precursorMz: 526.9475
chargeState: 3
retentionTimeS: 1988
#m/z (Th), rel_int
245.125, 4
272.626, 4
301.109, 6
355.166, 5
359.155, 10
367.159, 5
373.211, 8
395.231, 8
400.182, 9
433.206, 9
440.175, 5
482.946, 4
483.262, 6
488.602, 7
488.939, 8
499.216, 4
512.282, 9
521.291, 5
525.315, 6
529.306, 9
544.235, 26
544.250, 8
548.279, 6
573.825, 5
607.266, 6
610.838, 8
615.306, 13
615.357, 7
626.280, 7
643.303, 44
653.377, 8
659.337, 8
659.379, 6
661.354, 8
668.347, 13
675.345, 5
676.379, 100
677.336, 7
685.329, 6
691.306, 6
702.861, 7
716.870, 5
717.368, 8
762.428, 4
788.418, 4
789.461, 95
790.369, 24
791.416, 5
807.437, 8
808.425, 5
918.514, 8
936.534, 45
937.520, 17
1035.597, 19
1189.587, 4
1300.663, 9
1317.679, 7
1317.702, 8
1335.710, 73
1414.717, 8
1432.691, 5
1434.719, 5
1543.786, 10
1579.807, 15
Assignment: DKDGQVFLFRPEK
Est. probability: 99%
Modifications: none
Chemical formula: C72H111N19O21
Mass error: +0.3 ppm
Explained intensity: 71%
Precursor neutral mass: 1577.821 Da
Residues whose order the peaks leave open: G4-Q5, P11-E12
Peak identities: y5 (676.38) | y6 (789.46) | y11 (1335.71) | y7 (936.53) | b6 (643.30) | b5 (544.24) | b7 (790.37) | y8 (1035.60) | y11 2+ (668.35) | a6 (615.31) | b3 (359.16) | DGQV internal (400.18) | y4 (529.31) | y4-NH3 (512.28) | b12-H2O (1414.72) | y6 2+ (395.23) | b12 2+ M+1 (717.37) | y12 3+ M+1 (488.94) | y10 2+ (610.84) | y7-H2O (918.51) | y3 (373.21) | y11-H2O (1317.70) | y12 3+ (488.60) | b6-NH3 (626.28) | b12 2+ (716.87) | y9-NH3 2+ (573.83) | b10-NH3 (1189.59) | b5 2+ (272.63)

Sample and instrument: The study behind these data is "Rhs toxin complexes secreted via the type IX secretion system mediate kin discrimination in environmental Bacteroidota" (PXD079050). The origin of the sample is Chryseobacterium nematophagum. Recorded for this sample: material: culture supernatant (secreted proteins); genotype: wild type; time: overnight culture; extract: TCA precipitation. Proteolysis was carried out with trypsin. Spectra from timsTOF HT.